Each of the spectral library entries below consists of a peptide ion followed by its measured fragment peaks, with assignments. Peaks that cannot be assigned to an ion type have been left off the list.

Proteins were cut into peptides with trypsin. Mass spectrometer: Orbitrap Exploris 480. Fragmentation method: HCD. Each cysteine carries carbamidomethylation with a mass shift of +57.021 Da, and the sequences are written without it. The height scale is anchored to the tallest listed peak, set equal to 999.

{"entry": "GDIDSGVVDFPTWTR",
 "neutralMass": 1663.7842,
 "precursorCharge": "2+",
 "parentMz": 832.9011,
 "mz": [120.081, 145.061, 159.092, 173.056, 175.119, 199.108, 201.123, 203.066, 229.118, 242.077, 244.129, 258.145, 260.088, 276.167, 286.140, 316.150, 344.145, 359.156, 401.166, 462.246, 488.198, 517.226, 527.208, 545.220, 563.294, 616.292, 626.277, 643.320, 644.283, 660.346, 790.391, 807.414, 922.441, 1021.509, 1120.578, 1177.599, 1264.631, 1379.658],
 "intensity": [82, 32, 27, 56, 144, 32, 72, 70, 162, 78, 67, 27, 74, 80, 70, 32, 27, 117, 94, 58, 44, 27, 43, 83, 44, 51, 79, 73, 88, 569, 41, 999, 630, 904, 181, 368, 288, 191],
 "assignment": ["imm. F", "a2", "imm. W", "b2", "y1", "PT internal", "DI-CO internal", "DS internal", "DI internal", "DSG-H2O internal", "SGV internal", "a3", "DSG internal", "y2", "b3", "IDS internal", "DID internal", "DSGV internal", "b4", "y3", "b5", "a6", "b6-H2O", "b6", "y4", "a7", "b7-H2O", "y5-NH3", "b7", "y5", "y6-NH3", "y6", "y7", "y8", "y9", "y10", "y11", "y12"]}
Conf.: very strong

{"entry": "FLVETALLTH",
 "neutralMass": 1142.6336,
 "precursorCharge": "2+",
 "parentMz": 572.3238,
 "mz": [110.071, 120.081, 156.077, 233.165, 239.114, 257.125, 261.160, 342.203, 370.209, 483.294, 655.379, 766.411, 784.419, 883.487],
 "intensity": [198, 999, 205, 549, 53, 213, 303, 53, 89, 52, 95, 61, 112, 114],
 "assignment": ["imm. H", "imm. F", "y1", "a2", "y2-H2O", "y2", "b2", "LVE internal", "y3", "y4", "y6", "y7-H2O", "y7", "y8"]}
Conf.: very strong

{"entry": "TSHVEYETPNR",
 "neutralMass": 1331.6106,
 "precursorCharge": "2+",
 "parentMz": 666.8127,
 "mz": [110.071, 161.092, 175.119, 189.087, 207.088, 209.140, 225.098, 237.135, 272.135, 308.135, 324.167, 326.146, 348.167, 366.177, 369.188, 386.214, 397.219, 407.204, 425.214, 453.210, 470.235, 487.262, 526.263, 536.245, 554.257, 563.766, 572.772, 598.296, 616.302, 657.807, 717.320, 762.345, 779.367, 846.363, 890.399, 908.409, 990.459, 1007.478, 1144.537],
 "intensity": [625, 29, 79, 20, 14, 207, 85, 207, 18, 244, 38, 574, 53, 42, 117, 108, 61, 16, 147, 23, 29, 214, 16, 19, 99, 24, 358, 20, 156, 30, 28, 15, 393, 33, 106, 999, 22, 709, 58],
 "assignment": ["imm. H", "a2", "y1", "b2", "SH-H2O internal", "HV-CO internal", "SH internal", "HV internal", "y2-NH3", "b3-H2O", "SHV internal", "b3", "HVE-H2O internal", "HVE internal", "y3-NH3", "y3", "a4", "b4-H2O", "b4", "SHVE internal", "y4-NH3", "y4", "a5", "b5-H2O", "b5", "y9-H2O++", "y9++", "y5-H2O", "y5", "precursor-H2O++", "b6", "y6-NH3", "y6", "b7", "y7-H2O", "y7", "y8-NH3", "y8", "y9"]}
Conf.: very strong

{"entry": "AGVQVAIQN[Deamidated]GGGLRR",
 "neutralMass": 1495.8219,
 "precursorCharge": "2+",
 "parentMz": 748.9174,
 "mz": [175.119, 200.139, 228.135, 285.156, 299.172, 356.193, 427.266, 455.261, 498.303, 521.791, 526.298, 598.342, 615.368, 635.355, 639.382, 713.373, 730.397, 739.913, 740.410, 841.428, 858.453, 882.467, 954.514, 1025.550, 1042.576, 1124.620, 1322.718],
 "intensity": [308, 81, 235, 52, 62, 229, 92, 199, 54, 54, 276, 102, 999, 60, 148, 127, 340, 92, 130, 126, 67, 174, 87, 186, 65, 76, 56],
 "assignment": ["y1", "a3", "b3", "GVQ internal", "QVA internal", "b4", "a5", "b5", "a6", "y10++", "b6", "y6-NH3", "y6", "y12++", "b7", "y7-NH3", "y7", "precursor-H2O++", "precursor-NH3++", "y8-NH3", "y8", "b9", "y9-NH3", "y10-NH3", "y10", "y11-NH3", "b14"]}
Conf.: very strong

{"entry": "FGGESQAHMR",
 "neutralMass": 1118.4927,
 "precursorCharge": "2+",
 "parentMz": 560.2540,
 "mz": [110.071, 115.050, 120.081, 159.076, 175.119, 177.102, 187.071, 205.097, 209.103, 216.098, 244.093, 262.119, 274.104, 306.160, 331.123, 363.166, 365.177, 391.161, 420.693, 426.192, 429.698, 443.218, 449.203, 449.699, 458.209, 477.714, 478.205, 486.719, 497.229, 514.255, 551.248, 551.745, 625.288, 642.314, 711.334, 712.320, 729.345, 786.351, 814.348, 840.380, 858.388, 897.400, 898.387, 915.409, 954.421, 955.409, 972.431],
 "intensity": [237, 39, 999, 32, 176, 137, 86, 238, 25, 41, 71, 161, 22, 162, 23, 61, 97, 45, 49, 23, 28, 213, 26, 16, 122, 46, 36, 234, 16, 323, 29, 30, 39, 195, 22, 60, 563, 21, 29, 20, 95, 26, 36, 314, 38, 63, 564],
 "assignment": ["imm. H", "GG internal", "imm. F", "GE-CO internal", "y1", "a2", "GE internal", "b2", "AH internal", "SQ internal", "GGE internal", "b3", "GES internal", "y2", "GGES internal", "a4", "y6++", "b4", "y7-H2O++", "y3-NH3", "y7++", "y3", "y8-H2O++", "y8-NH3++", "y8++", "y9-H2O++", "y9-NH3++", "y9++", "y4-NH3", "y4", "precursor-H2O++", "precursor-NH3++", "y5-NH3", "y5", "y6-H2O", "y6-NH3", "y6", "a8", "b8", "y7-H2O", "y7", "y8-H2O", "y8-NH3", "y8", "y9-H2O", "y9-NH3", "y9"]}
Conf.: very strong